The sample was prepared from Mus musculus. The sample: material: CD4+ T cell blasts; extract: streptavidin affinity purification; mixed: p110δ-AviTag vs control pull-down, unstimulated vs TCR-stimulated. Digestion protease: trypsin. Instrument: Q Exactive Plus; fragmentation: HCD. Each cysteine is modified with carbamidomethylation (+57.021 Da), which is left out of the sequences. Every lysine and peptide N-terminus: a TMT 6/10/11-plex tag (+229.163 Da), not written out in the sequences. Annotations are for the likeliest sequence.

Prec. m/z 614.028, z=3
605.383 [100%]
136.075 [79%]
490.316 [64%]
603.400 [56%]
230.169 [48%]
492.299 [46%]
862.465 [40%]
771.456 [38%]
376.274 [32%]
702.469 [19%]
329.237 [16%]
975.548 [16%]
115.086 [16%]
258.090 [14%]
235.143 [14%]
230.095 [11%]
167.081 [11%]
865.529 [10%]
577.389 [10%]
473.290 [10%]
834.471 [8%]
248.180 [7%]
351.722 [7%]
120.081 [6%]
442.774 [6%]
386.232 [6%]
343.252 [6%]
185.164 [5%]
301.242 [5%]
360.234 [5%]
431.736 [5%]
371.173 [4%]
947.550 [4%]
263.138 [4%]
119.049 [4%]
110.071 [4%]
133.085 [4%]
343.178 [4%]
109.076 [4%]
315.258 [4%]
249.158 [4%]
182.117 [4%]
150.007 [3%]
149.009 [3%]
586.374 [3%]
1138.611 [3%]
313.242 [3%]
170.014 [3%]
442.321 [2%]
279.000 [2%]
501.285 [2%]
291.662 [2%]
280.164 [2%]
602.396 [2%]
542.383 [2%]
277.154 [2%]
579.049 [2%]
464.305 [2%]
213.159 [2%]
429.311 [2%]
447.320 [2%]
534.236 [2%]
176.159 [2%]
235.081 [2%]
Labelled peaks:
- y1 +K, 376.274
- y2 +N, 490.316
- y3 +L, 603.400
- y4 +V, 702.469
- y5 +Y, 865.529
- b1 +V, 329.237
- b2 +Y, 492.299
- b3 +I, 605.383
- b5 +PC, 862.465
- b6 +I, 975.548
- b7 +Y, 1138.611
- y2-NH3, 473.290
- y3-NH3, 586.374
- a1, 301.242
- a2, 464.305
- a3, 577.389
- a5, 834.471
- a6, 947.550
- int(VL-CO), 185.164
- int(VL), 213.159
- int(PC-CO), 230.095
- int(YV-CO), 235.143
- int(YI-CO), 249.158
- int(PC), 258.090
- int(YV), 263.138
- int(YI), 277.154
- int(IPC), 371.173
- int(YIPC), 534.236
- imm(Y), 136.075
- whole tag, 230.169
Best hit: VYIPCIYVLNK
Est. probability: 0.99
Modified residues: only the fixed ones | Elemental formula: C82[13C]8H144N16[15N]2O20S | Monoisotopic mass: 1839.0734 Da | Matched intensity: 78% | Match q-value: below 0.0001 | Organism: Mus musculus | Measured neutral mass: 1839.062 Da | Residues whose order the peaks leave open: P4-C5